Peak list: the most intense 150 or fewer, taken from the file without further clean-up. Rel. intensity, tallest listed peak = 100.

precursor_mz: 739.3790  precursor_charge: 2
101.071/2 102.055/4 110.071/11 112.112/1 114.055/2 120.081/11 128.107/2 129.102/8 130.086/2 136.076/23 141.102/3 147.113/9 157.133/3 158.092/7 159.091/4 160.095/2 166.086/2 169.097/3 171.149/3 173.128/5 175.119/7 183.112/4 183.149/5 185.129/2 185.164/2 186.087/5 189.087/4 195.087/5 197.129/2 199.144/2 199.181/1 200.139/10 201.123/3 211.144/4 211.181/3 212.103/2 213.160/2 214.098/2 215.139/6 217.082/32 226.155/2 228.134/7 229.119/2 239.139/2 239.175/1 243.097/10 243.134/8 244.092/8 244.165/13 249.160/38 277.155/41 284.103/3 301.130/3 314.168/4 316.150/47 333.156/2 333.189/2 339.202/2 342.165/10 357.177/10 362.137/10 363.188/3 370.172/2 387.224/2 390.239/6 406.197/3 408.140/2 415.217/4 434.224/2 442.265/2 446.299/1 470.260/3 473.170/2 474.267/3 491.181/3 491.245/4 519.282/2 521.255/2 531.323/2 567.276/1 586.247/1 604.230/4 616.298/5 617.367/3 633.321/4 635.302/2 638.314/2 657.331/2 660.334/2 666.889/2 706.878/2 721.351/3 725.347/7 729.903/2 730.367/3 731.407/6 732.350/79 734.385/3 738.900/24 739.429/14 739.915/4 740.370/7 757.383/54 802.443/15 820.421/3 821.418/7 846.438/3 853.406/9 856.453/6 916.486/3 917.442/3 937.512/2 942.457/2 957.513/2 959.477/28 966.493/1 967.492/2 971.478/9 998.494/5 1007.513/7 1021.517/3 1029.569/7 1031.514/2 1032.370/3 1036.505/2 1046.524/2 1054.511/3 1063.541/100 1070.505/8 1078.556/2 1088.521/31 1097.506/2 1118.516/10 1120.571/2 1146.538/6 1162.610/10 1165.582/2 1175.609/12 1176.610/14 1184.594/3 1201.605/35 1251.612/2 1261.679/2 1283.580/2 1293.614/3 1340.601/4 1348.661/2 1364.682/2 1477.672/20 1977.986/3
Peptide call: LYLENLPNSASEK (99%)
PTMs: none
Molecular formula: C65H104N16O23
Calculated monoisotopic mass: 1476.7460 Da
Precursor mass error: -1.7 ppm
Bond coverage: 10 of 12
Precursor neutral mass: 1476.743 Da
Interpreted peaks: 102.055 immonium E, 129.102 y1-H2O, 130.086 y1-NH3, 136.076 immonium Y, 147.113 y1, 249.160 a2, 277.155 b2, 357.177 int LEN, 363.188 y3, 370.172 int PNSA, 390.239 b3, 406.197 int YLE, 434.224 y4, 470.260 int LENL, 519.282 b4, 521.255 y5, 586.247 int PNSASE, 616.298 b5-NH3, 633.321 b5, 635.302 y6, 730.367 p-H2O^2, 732.350 y7, 942.457 y9-NH3, 959.477 y9, 1070.505 y10-H2O, 1088.521 y10, 1184.594 b11-H2O, 1201.605 y11

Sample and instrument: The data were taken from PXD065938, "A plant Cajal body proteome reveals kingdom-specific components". The sample was prepared from Nicotiana benthamiana. Sample conditions: material: leaf nuclear fractions and isolated Cajal bodies; extract: fluorescence-activated sorted nuclei and particles, crosslink reversed; method: label-free, Orbitrap Exploris 480, top20 HCD; pooled peak list. The proteins had been digested by trypsin. Fragments with a clear isotope pattern were recalculated as singly charged ions.